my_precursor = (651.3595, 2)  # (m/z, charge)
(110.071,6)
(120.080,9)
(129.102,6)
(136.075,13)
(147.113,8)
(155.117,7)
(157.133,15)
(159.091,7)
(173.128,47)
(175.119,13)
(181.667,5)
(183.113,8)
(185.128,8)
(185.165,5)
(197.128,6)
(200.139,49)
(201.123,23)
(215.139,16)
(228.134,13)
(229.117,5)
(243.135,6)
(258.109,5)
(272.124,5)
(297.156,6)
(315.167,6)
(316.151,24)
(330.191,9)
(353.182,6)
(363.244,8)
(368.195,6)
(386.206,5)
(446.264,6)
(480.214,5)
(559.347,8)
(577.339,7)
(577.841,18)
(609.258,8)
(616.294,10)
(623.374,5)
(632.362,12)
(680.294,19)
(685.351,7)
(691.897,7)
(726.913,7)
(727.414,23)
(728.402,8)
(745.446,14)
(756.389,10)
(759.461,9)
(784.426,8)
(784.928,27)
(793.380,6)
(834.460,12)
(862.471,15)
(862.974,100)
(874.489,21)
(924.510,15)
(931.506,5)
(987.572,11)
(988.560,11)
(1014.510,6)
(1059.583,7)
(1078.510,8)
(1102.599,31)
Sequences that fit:
  ELAGWLAEALTK: 0.90
Intensity explained: 10% | Bond coverage: 4 of 11 | Protein: Arginine--tRNA ligase (argS, P9WFW5) | Position in protein: 63-74 | Protein's organism: Mycobacterium tuberculosis
Annotation: 147.11 y1; 632.36 y6; 745.45 y7; 1059.58 y10; 243.14 b2; 129.10 y1-18; 353.18 b4-18; 215.14 a2; 159.09 Imm-W
Likely also present: SLDLDSIIAEVK/2 at m/z 651.86, with 201.12 b2; 316.15 b3; 446.26 y4; 559.35 y5; 759.46 y7; 874.49 y8; 987.57 y9; 1102.60 y10

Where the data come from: Taxonomy: Mycobacterium tuberculosis H37Rv. Peptides were generated by digestion with trypsin. MS used: Orbitrap Eclipse.